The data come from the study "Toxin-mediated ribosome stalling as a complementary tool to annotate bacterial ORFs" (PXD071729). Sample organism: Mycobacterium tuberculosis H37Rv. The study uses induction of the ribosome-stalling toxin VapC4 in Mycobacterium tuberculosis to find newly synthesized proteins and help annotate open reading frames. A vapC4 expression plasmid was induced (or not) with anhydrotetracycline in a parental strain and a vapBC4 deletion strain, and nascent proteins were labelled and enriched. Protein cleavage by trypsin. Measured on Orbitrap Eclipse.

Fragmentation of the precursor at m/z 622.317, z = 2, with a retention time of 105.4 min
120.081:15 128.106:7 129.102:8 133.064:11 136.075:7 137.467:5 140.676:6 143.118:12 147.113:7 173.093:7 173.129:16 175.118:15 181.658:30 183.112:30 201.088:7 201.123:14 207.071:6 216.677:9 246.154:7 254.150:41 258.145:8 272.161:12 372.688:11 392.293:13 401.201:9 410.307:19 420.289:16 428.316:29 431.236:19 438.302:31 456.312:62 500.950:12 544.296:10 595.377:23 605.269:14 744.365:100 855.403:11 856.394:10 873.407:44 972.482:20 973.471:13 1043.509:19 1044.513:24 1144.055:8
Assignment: VTAVEPTDQGAR - very strong
Molecular formula: C51H86N16O20; Theoretical neutral mass: 1242.6204 Da; Share of listed intensity explained: 51%; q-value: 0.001; Taxon: Mycobacterium tuberculosis; Observed mass: 1242.619 Da
Peak labels: y1 at 175.12, y2 at 246.15, y4 at 431.24, y7 at 744.37, y7²⁺ at 372.69, y8 at 873.41, y9 at 972.48, y10 at 1043.51, b2 at 201.12, b3 at 272.16, y8-H2O at 855.40, y8-NH3 at 856.39, b2-H2O at 183.11, b3-H2O at 254.15, a2 at 173.13, internal-TA at 173.09, internal-TAVE at 401.20, y10 13C at 1044.51